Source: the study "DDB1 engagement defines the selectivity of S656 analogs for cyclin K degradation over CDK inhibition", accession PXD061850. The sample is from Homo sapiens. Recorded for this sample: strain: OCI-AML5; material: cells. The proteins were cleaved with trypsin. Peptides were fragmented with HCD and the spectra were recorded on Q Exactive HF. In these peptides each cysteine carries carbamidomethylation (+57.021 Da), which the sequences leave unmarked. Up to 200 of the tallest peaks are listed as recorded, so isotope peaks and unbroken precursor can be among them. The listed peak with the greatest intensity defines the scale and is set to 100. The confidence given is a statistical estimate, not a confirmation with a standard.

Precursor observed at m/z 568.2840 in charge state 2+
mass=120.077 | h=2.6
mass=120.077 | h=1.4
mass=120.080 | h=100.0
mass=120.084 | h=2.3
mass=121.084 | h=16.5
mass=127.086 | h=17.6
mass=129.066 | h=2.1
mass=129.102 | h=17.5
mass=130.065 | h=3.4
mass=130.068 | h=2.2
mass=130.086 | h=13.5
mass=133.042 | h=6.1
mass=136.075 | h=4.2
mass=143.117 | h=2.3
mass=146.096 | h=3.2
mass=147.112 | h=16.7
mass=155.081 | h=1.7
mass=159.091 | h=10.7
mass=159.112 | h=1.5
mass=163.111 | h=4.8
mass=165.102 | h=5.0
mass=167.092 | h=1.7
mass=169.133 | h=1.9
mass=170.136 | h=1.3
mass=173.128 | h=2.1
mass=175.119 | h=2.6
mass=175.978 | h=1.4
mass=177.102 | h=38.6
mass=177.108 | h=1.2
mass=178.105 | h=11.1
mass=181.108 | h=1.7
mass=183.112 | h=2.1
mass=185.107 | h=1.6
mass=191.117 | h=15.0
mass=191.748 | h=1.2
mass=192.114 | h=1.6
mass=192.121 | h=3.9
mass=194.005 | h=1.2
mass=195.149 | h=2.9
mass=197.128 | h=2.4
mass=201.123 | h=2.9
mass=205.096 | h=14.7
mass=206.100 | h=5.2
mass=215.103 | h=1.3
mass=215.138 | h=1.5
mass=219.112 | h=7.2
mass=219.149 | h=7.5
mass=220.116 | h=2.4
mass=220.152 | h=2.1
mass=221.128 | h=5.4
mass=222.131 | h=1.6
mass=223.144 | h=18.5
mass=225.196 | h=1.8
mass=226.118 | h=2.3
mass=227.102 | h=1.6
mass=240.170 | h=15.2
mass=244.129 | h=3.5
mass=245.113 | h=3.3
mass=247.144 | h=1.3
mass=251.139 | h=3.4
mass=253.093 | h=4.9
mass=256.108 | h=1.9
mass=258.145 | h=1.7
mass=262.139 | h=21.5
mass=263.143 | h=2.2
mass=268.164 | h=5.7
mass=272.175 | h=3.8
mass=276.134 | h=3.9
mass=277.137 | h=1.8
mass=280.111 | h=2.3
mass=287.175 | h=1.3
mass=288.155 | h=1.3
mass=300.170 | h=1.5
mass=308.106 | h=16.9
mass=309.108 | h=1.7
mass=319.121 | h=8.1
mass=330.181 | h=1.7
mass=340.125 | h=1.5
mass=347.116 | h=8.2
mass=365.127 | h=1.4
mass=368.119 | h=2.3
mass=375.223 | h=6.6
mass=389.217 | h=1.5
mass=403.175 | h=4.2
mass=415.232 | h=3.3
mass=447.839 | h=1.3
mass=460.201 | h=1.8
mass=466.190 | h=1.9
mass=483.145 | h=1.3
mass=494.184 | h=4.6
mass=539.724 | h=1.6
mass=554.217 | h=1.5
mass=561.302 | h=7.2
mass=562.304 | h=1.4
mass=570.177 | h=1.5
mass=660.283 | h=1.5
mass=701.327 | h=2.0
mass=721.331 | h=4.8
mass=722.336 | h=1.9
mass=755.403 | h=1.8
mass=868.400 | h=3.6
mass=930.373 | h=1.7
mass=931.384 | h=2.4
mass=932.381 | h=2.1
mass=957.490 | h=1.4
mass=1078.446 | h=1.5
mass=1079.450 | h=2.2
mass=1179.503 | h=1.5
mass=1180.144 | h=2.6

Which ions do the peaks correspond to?
147.11  y1 +K
262.14  y2 +D
375.22  y3 +I
561.30  y4 +W
721.33  y5 +C
868.40  y6 +F
155.08  b1 +[+26.0157]-Q
268.16  b2 +L
415.23  b3 +F
129.10  y1-H2O
130.09  y1-NH3
244.13  y2-H2O
245.11  y2-NH3
251.14  b2-NH3
127.09  a1
240.17  a2
272.18  WI-CO internal
280.11  FC-CO internal
300.17  WI internal
308.11  FC internal
319.12  CW-CO internal
347.12  CW internal
460.20  CWI internal
494.18  FCW internal
120.08  imm F
133.04  imm C(cam)
159.09  imm W
121.08  imm F M+1
263.14  y2 M+1
309.11  FC internal M+1
562.30  y4 M+1
722.34  y5 M+1

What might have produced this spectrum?
[+26.0157]-QLFCWIDK (0.85); [+26.0157]-QLFCWLDK (0.05)

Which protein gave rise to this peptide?
Phosphatidylinositol transfer protein beta isoform (PITPNB, P48739), residues 227 to 234; it is shared, with other genes numbering 1.

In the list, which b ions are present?
b1, b2 and b3.